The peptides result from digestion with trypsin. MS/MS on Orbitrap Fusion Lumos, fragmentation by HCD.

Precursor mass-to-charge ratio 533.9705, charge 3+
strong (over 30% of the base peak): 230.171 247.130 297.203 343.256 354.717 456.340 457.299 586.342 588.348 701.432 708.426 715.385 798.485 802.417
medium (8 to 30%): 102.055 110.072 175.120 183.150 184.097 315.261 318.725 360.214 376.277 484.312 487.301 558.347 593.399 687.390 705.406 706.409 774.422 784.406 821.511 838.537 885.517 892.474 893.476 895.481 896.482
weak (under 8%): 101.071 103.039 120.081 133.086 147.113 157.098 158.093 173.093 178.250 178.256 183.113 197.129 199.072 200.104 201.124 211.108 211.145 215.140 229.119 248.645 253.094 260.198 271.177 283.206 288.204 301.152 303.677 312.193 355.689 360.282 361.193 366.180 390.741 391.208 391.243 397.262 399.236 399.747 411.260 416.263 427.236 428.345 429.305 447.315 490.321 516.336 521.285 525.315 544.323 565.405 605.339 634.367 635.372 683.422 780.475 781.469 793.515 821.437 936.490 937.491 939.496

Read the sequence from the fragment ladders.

The precursor is at m/z 533.9705, its charge is 3+, and its neutral mass is 1598.890 Da.

From the C-terminus, the y series, with water plus one proton (19.018) as its origin:
y1 175.120: +156.102 = R
y2 288.204: +113.084 = L/I
y3 416.263: +128.059 = Q
y4 487.301: +71.038 = A
y5 588.348: +101.047 = T
y6 701.432: +113.084 = L/I
y7 798.485: +97.053 = P
y8 885.517: +87.032 = S
Remaining mass between the last y ion and MH+: 714.38 = a gap, left open

b ions read from the N-terminal end; the starting point is a proton (1.007):
b1 343.256: +342.249 = L/I with the terminal +229.16
b2 457.299: +114.043 = N
b3 586.342: +129.043 = E
b4 715.385: +129.043 = E
b5 802.417: +87.032 = S

Match: [TMT6plex]-LNEESPLTAQLR, calculated mass 1598.883 Da. The ladders do not distinguish L from I.

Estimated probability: 99%
Explained peaks:
m/z 101.071: imm. Q
m/z 102.055: imm. E
m/z 158.093: y1-17
m/z 175.120: y1
m/z 230.171: tag ion
m/z 271.177: y2-17
m/z 288.204: y2
m/z 301.152: TAQ internal
m/z 312.193: PLT internal
m/z 315.261: a1
m/z 343.256: b1
m/z 390.741: y7-18^2+
m/z 399.236: y3-17
m/z 399.747: y7^2+
m/z 416.263: y3
m/z 429.305: a2
m/z 457.299: b2
m/z 487.301: y4
m/z 558.347: a3
m/z 586.342: b3
m/z 588.348: y5
m/z 683.422: y6-18
m/z 687.390: a4
m/z 701.432: y6
m/z 715.385: b4
m/z 774.422: a5
m/z 780.475: y7-18
m/z 784.406: b5-18
m/z 798.485: y7
m/z 802.417: b5
m/z 885.517: y8